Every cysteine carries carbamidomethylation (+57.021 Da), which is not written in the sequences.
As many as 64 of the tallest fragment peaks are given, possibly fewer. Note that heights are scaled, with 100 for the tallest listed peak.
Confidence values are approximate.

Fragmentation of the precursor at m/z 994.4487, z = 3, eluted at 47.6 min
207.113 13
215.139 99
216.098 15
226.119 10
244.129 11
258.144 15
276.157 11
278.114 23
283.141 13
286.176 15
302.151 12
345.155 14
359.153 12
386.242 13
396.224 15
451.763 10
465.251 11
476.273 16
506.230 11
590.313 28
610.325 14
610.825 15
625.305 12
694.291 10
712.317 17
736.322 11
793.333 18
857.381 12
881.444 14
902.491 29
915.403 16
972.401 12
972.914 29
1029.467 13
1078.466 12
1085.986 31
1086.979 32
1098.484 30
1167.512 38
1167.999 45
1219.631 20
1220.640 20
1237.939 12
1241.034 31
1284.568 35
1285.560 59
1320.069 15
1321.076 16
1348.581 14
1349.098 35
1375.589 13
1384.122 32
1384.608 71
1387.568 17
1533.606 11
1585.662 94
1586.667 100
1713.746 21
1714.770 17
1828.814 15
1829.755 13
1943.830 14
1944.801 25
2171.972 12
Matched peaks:
276.157 y2 +EK
476.273 y4 +SL
590.313 y5 +N
881.444 y7 +YQ
1098.484 y9 +GC
1387.568 y11 +CE
694.291 y11²⁺
1585.662 y13 +PT
793.333 y13²⁺
1713.746 y14 +K
857.381 y14²⁺
1828.814 y15 +D
1943.830 y16 +D
972.401 y16²⁺
1085.986 y18²⁺ +NI
1167.512 y19²⁺ +Y
1241.034 y20²⁺ +F
1284.568 y21²⁺ +S
1320.069 y22²⁺ +A
1348.581 y23²⁺ +G
1384.122 y24²⁺ +A
215.139 b2 +TL
286.176 b3 +A
258.144 y2-H2O
1375.589 y24-NH3²⁺
396.224 b5-H2O
216.098 int(GAS)
244.129 int(DK)
278.114 int(YN)
1586.667 y13 13C
First choice: TLAGASFYNIDDKPTCEGCYQNSLEK (0.99)
Chemical formula: C127H193N33O46S2 | Mass error: +0.8 ppm | Explained intensity: 55% | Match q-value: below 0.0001 | Neutral mass: 2980.324 Da

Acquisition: For digestion, trypsin was used. Precursors were fragmented using HCD.